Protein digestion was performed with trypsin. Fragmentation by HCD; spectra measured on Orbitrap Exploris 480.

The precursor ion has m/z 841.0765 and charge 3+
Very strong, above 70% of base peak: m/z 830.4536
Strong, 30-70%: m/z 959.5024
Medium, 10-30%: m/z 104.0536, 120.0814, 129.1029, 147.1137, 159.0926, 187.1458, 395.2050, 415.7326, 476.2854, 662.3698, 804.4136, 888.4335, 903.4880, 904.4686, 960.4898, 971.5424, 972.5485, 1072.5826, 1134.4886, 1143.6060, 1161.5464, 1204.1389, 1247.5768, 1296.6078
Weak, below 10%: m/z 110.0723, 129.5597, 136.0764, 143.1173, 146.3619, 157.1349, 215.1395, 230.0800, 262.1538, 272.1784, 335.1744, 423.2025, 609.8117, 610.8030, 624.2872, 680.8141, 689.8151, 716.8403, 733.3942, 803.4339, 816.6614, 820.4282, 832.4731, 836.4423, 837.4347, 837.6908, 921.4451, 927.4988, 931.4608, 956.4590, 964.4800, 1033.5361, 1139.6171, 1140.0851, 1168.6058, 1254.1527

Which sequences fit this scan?
1. GGTEVHFGEYGLMALEPAWITSR 90%

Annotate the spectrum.
104.05 imm. M, 110.07 imm. H, 120.08 imm. F, 136.08 imm. Y, 159.09 imm. W, 187.15 internal-IT-CO, 215.14 internal-IT, 262.15 y2, 415.73 y7++, 476.29 y4, 624.29 b12++, 662.37 y5, 680.81 b13-H2O++, 689.82 b13++, 733.39 y6, 804.41 y14++, 830.45 y7, 888.43 y16-H2O++, 921.45 b18-H2O++, 959.50 y8, 1072.58 y9, 1134.49 b11, 1143.61 y10, 1247.58 b12

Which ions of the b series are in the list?
b11, b12 and b13.

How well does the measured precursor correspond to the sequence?
Expected m/z 841.0775; deviation -1.2 ppm.

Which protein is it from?
Large ribosomal subunit protein uL16 (rplP, A0A1M6G8I8, Desulfofundulus thermosubterraneus), residues 24 to 46.